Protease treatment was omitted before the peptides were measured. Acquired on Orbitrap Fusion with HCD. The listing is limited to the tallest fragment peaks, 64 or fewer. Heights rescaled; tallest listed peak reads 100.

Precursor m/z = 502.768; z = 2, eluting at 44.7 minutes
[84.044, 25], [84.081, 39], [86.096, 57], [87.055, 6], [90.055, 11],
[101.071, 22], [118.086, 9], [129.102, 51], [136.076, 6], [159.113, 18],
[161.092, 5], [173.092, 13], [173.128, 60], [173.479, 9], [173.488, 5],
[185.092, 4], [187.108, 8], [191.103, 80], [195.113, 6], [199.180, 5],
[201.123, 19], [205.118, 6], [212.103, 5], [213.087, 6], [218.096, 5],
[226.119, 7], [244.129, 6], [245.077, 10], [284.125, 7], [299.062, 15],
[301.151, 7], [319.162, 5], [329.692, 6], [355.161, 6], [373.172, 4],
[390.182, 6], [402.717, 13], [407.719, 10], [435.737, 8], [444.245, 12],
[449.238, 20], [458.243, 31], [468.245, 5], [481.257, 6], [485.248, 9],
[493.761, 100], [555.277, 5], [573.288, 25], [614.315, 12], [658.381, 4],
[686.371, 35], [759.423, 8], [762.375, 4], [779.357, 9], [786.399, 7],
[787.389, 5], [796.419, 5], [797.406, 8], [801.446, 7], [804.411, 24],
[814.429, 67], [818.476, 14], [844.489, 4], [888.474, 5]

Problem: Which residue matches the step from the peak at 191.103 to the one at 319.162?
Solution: Gap of 128.059 observed, consistent with residue mass 128.059 for glutamine (Q).

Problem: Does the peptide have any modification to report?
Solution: None.

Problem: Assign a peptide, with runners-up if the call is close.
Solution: SLKDELQTA
Probability correct: 95%

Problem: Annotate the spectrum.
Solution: 90.055 y1+; 191.103 y2+; 319.162 y3+; 804.411 y7+; 201.123 b2+; 444.245 b4+; 573.288 b5+; 686.371 b6+; 814.429 b7+; 407.719 b7++; 458.243 b8++; 173.092 y2-H2O+; 301.151 y3-H2O+; 786.399 y7-H2O+; 787.389 y7-NH3+; 555.277 b5-H2O+; 796.419 b7-H2O+; 797.406 b7-NH3+; 449.238 b8-H2O++; 173.128 a2+; 658.381 a6+; 493.761 parent-H2O++; 244.129 int KD; 245.077 int DE; 355.161 int KDE-H2O; 373.172 int KDE; 84.044 Imm-E-H2O; 84.081 Imm-K-NH3; 86.096 Imm-L/I; 101.071 Imm-Q

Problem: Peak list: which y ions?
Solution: y1, y2, y3 and y7.

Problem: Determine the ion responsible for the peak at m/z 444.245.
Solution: Identity of m/z 444.245: b4+ - the first 4 residues (SLKD), charge 1+.

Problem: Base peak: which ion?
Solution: For m/z 493.761, the assignment is parent-H2O++: the whole peptide after loss of water.